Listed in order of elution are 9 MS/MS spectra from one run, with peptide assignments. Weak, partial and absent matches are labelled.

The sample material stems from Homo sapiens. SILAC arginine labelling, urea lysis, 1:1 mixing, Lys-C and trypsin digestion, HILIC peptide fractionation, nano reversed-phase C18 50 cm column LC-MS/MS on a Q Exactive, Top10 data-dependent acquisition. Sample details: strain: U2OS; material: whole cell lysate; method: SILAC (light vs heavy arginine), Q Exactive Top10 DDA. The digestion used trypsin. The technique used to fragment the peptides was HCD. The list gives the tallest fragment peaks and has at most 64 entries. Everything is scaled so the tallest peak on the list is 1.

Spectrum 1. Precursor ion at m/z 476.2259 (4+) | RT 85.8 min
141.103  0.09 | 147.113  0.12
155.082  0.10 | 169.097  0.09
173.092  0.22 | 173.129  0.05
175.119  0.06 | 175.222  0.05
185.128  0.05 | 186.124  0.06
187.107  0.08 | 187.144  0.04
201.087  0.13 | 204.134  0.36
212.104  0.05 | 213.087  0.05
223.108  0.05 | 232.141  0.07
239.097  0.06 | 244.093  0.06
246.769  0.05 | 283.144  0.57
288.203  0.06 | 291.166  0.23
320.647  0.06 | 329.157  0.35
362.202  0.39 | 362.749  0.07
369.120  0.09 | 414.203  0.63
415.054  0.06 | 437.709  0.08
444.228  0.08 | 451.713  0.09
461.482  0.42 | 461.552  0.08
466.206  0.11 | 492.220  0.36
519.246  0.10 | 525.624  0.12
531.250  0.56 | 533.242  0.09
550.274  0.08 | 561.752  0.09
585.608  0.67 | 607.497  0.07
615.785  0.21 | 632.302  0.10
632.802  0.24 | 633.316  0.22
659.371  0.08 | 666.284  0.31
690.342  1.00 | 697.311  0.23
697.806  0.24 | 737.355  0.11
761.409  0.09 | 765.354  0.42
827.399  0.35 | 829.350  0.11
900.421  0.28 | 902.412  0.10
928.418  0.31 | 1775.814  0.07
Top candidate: FYGRN[+0.9840]SSYVHGGVDASGK
Estimated confidence: 90%
Alternative assignments: FYGRNSSYVHGGVDASGK picked at isotope +1, probability 5%
The 1 Da shift has two readings: isotope or deamidation.
Modifications: deamidation on N5 | Formula: C83H120N24O28 | Backbone bonds with an ion: 10 of 17 | Source protein: Ras GTPase-activating protein-binding protein 2 (G3BP2, Q9UN86) | Organism: Homo sapiens
Assigned peaks (top candidate): 147.113: y1 | 173.092: y4-NH3^2+ | 186.124: y2-H2O | 187.107: y2-NH3 | 204.134: y2 | 283.144: a2 | 291.166: y3 | 329.157: int. GRN[+0.9840] | 362.202: y4 | 414.203: y9^2+ | 492.220: int. YGRN[+0.9840] | 531.250: y16^3+ | 585.608: y17^3+ | 632.302: y13^2+ | 633.316: y7 | 690.342: y8 | 827.399: y9

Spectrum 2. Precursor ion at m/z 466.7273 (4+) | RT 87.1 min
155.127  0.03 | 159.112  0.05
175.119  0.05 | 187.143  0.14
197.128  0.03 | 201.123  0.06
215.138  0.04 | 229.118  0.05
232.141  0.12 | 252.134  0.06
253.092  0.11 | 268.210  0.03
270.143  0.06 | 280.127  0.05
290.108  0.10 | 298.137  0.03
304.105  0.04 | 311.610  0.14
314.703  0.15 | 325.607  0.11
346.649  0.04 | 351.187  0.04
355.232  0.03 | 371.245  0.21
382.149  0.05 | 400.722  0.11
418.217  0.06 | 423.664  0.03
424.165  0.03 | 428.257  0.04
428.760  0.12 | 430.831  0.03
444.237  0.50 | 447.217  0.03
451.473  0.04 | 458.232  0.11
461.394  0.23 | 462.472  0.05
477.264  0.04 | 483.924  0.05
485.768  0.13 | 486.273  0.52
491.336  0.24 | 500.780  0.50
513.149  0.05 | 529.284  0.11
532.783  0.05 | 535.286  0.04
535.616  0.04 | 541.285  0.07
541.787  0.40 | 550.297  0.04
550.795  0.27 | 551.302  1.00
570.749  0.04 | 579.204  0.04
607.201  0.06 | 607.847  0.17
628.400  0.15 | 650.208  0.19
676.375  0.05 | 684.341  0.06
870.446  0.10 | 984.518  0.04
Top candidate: [+43.0058]-GC[+57.0215]HDHLTLSVSRPEGR
Estimated confidence: 99%
Modifications: carbamylation on the N-terminus and carbamidomethylation on C2 | Formula: C75H122N28O26S | Backbone bonds with an ion: 11 of 15 | Source protein: PDZ and LIM domain protein 4 (PDLIM4, P50479) | Organism: Homo sapiens
Assigned peaks: 175.119: y1 | 187.143: int. LT-CO | 197.128: int. LT-H2O | 201.123: int. LS | 215.138: int. LT | 232.141: y2 | 253.092: int. HD | 325.607: b5^2+ | 351.187: y6^2+ | 382.149: b6^2+ | 400.722: y7^2+ | 423.664: b7-H2O^2+ | 424.165: b7-H2O^2+ isotope | 444.237: y8^2+ | 458.232: y4 | 462.472: p-NH3^4+ | 500.780: y9^2+ | 513.149: b4 | 535.286: y14^3+ | 535.616: y14^3+ isotope | 551.302: y10^2+ | 607.847: y11^2+ | 650.208: b5 | 676.375: y12^2+ | 684.341: y6-NH3 | 870.446: y8-NH3

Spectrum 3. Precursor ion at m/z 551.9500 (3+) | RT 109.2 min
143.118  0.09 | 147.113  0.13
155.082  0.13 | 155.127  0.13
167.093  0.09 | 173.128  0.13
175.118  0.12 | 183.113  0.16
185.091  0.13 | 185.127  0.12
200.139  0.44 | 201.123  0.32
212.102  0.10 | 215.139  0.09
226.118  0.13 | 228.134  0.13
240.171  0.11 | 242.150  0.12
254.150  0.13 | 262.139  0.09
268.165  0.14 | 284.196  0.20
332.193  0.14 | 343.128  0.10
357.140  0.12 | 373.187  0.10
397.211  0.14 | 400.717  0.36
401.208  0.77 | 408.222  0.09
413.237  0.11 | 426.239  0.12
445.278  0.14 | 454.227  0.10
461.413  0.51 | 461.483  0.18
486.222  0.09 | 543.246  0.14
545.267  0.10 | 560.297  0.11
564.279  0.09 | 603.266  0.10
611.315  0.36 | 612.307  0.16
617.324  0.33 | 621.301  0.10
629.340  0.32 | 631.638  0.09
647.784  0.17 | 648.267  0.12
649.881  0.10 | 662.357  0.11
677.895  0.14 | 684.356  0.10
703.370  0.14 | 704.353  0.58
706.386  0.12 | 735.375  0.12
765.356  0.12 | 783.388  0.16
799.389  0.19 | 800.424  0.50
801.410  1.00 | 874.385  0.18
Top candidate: VTAQGPGLEPSGN[+0.9840]IANK
Estimated confidence: 80%
Alternative assignments: VTAQGPGLEPSGNIAN[+0.9840]K, probability 5%
The fragments leave the site open.
Source protein: Filamin-A (FLNA, P21333) | Organism: Homo sapiens
Assigned peaks (top candidate): 147.113: y1 | 173.128: a2 | 183.113: b2-H2O | 201.123: b2 | 212.102: int. GPG | 254.150: b3-H2O | 268.165: int. PGL | 332.193: y3 | 357.140: int. PSGN[+0.9840] | 397.211: int. PGLE | 401.208: y8^2+ | 445.278: y4 | 560.297: y5 | 611.315: b7 | 617.324: y6 | 704.353: y7 | 706.386: b8-H2O | 801.410: y8

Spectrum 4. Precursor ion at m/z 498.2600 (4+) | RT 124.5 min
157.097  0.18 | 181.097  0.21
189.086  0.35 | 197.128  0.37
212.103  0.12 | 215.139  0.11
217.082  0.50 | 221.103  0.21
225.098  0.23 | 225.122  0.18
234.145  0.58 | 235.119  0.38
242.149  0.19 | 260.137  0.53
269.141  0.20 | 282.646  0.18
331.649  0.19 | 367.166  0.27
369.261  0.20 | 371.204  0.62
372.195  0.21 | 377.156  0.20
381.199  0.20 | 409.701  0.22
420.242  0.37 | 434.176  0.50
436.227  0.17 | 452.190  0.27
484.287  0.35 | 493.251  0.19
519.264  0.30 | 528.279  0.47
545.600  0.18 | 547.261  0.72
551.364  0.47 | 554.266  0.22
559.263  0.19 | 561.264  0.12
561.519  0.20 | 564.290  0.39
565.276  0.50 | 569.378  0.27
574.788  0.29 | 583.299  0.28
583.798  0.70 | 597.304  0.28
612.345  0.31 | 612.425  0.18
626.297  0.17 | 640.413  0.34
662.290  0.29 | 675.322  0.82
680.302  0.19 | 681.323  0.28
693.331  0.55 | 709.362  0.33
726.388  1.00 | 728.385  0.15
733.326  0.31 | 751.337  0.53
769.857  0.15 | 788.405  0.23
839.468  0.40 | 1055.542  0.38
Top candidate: EQHGLQLQSEINQLHSK picked at isotope +1
Estimated confidence: 90%
Modifications: none | Formula: C84H137N27O29 | Backbone bonds with an ion: 10 of 16 | Source protein: Early endosome antigen 1 (EEA1, Q15075) | Organism: Homo sapiens
Assigned peaks: 189.086: int. SE-CO | 217.082: int. SE | 225.098: int. HS | 234.145: y2 | 242.149: int. LQ | 367.166: a3 | 371.204: y3 | 377.156: b3-H2O | 420.242: y7^2+ | 434.176: b4-H2O | 436.227: int. QHGL | 452.190: b4 | 484.287: y4 | 493.251: int. NQLH | 519.264: y9-H2O^2+ | 528.279: y9^2+ | 547.261: b5-H2O | 565.276: b5 | 583.299: y10-H2O^2+ | 583.798: y10-NH3^2+ | 612.345: y5 | 675.322: b6-H2O | 693.331: b6 | 709.362: y6-NH3 | 726.388: y6 | 788.405: b7-H2O | 839.468: y7 | 1055.542: y9

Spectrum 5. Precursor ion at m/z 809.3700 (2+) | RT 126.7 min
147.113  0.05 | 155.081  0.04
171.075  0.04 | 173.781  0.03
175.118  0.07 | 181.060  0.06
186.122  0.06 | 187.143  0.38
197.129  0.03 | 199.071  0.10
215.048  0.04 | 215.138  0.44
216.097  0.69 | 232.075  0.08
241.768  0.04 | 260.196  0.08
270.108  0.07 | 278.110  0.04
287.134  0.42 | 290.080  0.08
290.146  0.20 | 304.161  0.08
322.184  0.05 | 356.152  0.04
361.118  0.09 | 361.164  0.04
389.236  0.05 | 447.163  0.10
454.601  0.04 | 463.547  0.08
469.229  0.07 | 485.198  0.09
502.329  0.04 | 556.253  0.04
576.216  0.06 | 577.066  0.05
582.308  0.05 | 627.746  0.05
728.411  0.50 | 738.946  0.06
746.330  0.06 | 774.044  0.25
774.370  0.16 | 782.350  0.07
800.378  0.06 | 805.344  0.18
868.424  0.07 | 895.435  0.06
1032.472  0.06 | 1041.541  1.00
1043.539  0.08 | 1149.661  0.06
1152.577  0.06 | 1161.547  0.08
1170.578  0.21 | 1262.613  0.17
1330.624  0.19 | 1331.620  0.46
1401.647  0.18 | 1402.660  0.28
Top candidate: SQAC[+57.0215]EPSEPEIEIK picked at isotope +1
Estimated confidence: 90%
Modifications: carbamidomethylation on C4 | Formula: C67H109N17O27S | Backbone bonds with an ion: 9 of 13 | Source protein: DNA (cytosine-5)-methyltransferase 1 (DNMT1, P26358) | Organism: Homo sapiens
Assigned peaks: 147.113: y1 | 199.071: b2-NH3 | 216.097: b2 | 232.075: int. AC[+57.0215] | 260.196: y2 | 270.108: b3-NH3 | 287.134: b3 | 290.080: int. C[+57.0215]E | 361.118: int. AC[+57.0215]E | 389.236: y3 | 447.163: b4 | 469.229: int. EPEI | 502.329: y4 | 576.216: b5 | 582.308: int. PEIEI | 728.411: y6 | 1041.541: y9 | 1152.577: y10-H2O | 1170.578: y10 | 1330.624: y11 | 1331.620: y11 isotope | 1401.647: y12 | 1402.660: y12 isotope

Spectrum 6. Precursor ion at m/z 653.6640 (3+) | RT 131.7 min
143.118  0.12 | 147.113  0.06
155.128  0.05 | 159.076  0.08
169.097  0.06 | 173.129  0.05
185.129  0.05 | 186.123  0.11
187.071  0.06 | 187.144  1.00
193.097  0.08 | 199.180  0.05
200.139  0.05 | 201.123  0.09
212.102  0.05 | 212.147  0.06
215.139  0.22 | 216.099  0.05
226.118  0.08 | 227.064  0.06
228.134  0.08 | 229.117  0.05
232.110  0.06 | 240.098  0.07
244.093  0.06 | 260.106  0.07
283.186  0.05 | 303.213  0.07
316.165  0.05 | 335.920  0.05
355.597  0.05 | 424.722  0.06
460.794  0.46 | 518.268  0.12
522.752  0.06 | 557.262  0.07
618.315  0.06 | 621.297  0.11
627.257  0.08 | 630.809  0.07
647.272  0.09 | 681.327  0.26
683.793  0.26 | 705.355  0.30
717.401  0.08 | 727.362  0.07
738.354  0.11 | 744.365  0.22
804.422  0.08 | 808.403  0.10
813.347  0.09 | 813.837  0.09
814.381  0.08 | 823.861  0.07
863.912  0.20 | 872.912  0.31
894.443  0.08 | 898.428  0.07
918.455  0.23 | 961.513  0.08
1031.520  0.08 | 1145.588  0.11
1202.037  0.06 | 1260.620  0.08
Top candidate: TIEQNIN[+0.9840]NLNVSEADRK
Estimated confidence: 90%
Alternative assignments: TIEQNINN[+0.9840]LNVSEADRK, probability 5%
The fragments leave the site open.
Modifications: deamidation on N7 | Formula: C80H135N25O32 | Backbone bonds with an ion: 11 of 16 | Source protein: Condensin complex subunit 2 (NCAPH, Q15003) | Organism: Homo sapiens
Assigned peaks (top candidate): 147.113: y1 | 159.076: int. AD-CO | 187.071: int. AD | 187.144: a2 | 200.139: int. NI-CO | 201.123: int. IN[+0.9840]-CO | 215.139: b2 | 228.134: int. NI | 229.117: int. IN[+0.9840] | 303.213: y2 | 618.315: y5 | 630.809: y11^2+ | 705.355: y6 | 744.365: y13^2+ | 804.422: y7 | 808.403: y14^2+ | 814.381: b7 | 863.912: y15-H2O^2+ | 872.912: y15^2+ | 898.428: b16-NH3^2+ | 918.455: y8 | 1145.588: y10 | 1260.620: y11

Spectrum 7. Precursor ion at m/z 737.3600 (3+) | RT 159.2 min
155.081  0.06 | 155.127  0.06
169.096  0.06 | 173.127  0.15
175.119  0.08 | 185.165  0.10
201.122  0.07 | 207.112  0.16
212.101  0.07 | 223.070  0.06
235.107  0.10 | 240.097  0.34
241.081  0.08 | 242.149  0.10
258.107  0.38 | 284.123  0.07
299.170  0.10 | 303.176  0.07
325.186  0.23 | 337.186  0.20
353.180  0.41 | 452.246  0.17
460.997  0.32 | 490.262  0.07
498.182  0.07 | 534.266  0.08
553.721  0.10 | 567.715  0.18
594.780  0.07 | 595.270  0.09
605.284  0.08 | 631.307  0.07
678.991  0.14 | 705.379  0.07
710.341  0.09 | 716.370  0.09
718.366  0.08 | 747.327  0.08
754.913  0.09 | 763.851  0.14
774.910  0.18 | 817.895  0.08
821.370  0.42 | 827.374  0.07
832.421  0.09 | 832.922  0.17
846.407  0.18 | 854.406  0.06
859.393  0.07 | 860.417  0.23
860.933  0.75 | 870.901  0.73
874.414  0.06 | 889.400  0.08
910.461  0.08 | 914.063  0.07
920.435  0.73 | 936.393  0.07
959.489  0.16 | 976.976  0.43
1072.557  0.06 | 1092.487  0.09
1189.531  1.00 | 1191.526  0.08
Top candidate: EQIVVDLSHPGVSEDDQ[+0.9840]VSR
Estimated confidence: 99%
Modifications: deamidation on Q17 | Formula: C92H148N26O37 | Backbone bonds with an ion: 11 of 19 | Source protein: UDP-glucose 6-dehydrogenase (UGDH, O60701) | Organism: Homo sapiens
Assigned peaks: 155.081: int. PG | 173.127: int. LS-CO | 175.119: y1 | 201.122: int. LS | 240.097: b2-H2O | 241.081: b2-NH3 | 242.149: int. QI | 258.107: b2 | 353.180: b3-H2O | 452.246: b4-H2O | 490.262: y4 | 595.270: y11^2+ | 605.284: y5 | 763.851: y14^2+ | 821.370: y15^2+ | 870.901: y16^2+ | 920.435: y17^2+ | 936.393: y8 | 976.976: y18^2+ | 1092.487: y10 | 1189.531: y11

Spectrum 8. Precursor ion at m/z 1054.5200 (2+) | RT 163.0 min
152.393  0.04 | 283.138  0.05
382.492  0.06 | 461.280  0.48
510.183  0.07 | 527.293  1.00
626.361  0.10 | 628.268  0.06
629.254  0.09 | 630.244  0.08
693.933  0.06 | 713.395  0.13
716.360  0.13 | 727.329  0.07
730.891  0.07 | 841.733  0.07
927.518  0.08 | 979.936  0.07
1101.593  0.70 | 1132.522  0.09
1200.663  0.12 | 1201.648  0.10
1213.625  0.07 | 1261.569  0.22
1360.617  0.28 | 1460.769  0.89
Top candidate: TSASEGNPYVSSTLSVPASPR picked at isotope +1
Estimated confidence: 90%
Modifications: none | Formula: C89H143N25O34 | Backbone bonds with an ion: 7 of 20 | Source protein: Pleckstrin homology-like domain family B member 2 (PHLDB2, Q86SQ0) | Organism: Homo sapiens
Assigned peaks: 527.293: y5 | 626.361: y6 | 629.254: b7-H2O | 630.244: b7-NH3 | 713.395: y7 | 730.891: y14^2+ | 927.518: y9 | 1101.593: y11 | 1200.663: y12 | 1460.769: y14

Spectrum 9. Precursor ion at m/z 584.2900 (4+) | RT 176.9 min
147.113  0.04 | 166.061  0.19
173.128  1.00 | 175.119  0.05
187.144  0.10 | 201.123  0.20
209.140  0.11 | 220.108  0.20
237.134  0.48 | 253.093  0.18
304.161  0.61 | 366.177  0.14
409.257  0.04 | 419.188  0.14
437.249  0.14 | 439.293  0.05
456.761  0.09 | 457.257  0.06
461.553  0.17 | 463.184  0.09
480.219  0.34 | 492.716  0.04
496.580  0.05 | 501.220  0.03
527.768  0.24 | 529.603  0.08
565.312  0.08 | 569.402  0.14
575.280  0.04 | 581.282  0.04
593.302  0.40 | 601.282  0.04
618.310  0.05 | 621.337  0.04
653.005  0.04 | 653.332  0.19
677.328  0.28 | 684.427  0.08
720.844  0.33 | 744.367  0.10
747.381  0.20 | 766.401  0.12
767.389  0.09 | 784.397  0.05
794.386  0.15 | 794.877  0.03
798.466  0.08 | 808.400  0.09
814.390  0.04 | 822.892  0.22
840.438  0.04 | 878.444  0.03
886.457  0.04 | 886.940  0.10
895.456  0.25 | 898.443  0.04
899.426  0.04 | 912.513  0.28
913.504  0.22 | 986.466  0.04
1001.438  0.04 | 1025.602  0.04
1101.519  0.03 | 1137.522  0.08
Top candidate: DHINLPGFSGQNPLRGPN[+0.9840]DER
Estimated confidence: 90%
Modifications: deamidation on N18 | Formula: C99H152N32O34 | Backbone bonds with an ion: 12 of 20 | Source protein: Purine nucleoside phosphorylase (PNP, P00491) | Organism: Homo sapiens
Assigned peaks: 175.119: y1 | 253.093: b2 | 304.161: y2 | 366.177: b3 | 419.188: y3 | 480.219: b4 | 527.768: y9^2+ | 565.312: a5 | 581.282: y16^3+ | 593.302: b5 | 677.328: y12^2+ | 720.844: y13^2+ | 747.381: b7 | 794.386: y14^2+ | 822.892: y15^2+